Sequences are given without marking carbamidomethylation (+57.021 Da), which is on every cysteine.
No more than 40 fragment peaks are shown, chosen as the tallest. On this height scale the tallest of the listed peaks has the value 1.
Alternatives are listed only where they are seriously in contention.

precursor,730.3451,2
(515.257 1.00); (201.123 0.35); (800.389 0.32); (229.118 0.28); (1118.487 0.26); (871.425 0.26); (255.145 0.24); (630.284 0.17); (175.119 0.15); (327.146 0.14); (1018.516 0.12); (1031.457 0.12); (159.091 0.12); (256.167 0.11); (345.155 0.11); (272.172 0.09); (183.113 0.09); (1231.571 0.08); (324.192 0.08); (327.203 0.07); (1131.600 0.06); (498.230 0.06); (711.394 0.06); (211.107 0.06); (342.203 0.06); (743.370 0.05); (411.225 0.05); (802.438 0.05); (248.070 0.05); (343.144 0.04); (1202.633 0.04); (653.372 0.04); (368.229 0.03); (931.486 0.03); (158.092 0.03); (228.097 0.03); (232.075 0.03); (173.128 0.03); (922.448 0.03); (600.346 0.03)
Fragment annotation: y1 +R = 175.119; y4 +PNE = 515.257; y5 +D = 630.284; y6 +I = 743.370; y7 +G = 800.389; y8 +A = 871.425; y9 +C = 1031.457; y10 +S = 1118.487; y11 +L = 1231.571; b2 +EV = 229.118; b3 +L = 342.203; y1-NH3 = 158.092; y4-NH3 = 498.230; b2-H2O = 211.107; b3-H2O = 324.192; b4-H2O = 411.225; a2 = 201.123; internal CA = 232.075; internal SC = 248.070
Possible peptides:
* EVLSCAGIDPNER (prob. 99%)
Elemental formula: C59H98N18O23S; Theoretical neutral mass: 1458.6773 Da; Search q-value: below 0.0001; Taxon: Ruegeria pomeroyi; Observed mass: 1458.676 Da
Likely also present: AALALSEGEKEALR, charge 2, m/z 729.40; its peaks: b3 = 256.167; b4 = 327.203; y7 = 802.438; y8 = 931.486; y9 = 1018.516; y10 = 1131.600; y11 = 1202.633

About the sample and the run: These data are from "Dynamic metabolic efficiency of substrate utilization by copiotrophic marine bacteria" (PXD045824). Organisms in this study: Alteromonas macleodii and Ruegeria pomeroyi DSS-3. Experimental condition: strain: DSS-3; material: cells; medium: acetate. The digestion used trypsin. What were the spectra measured on? Orbitrap Fusion.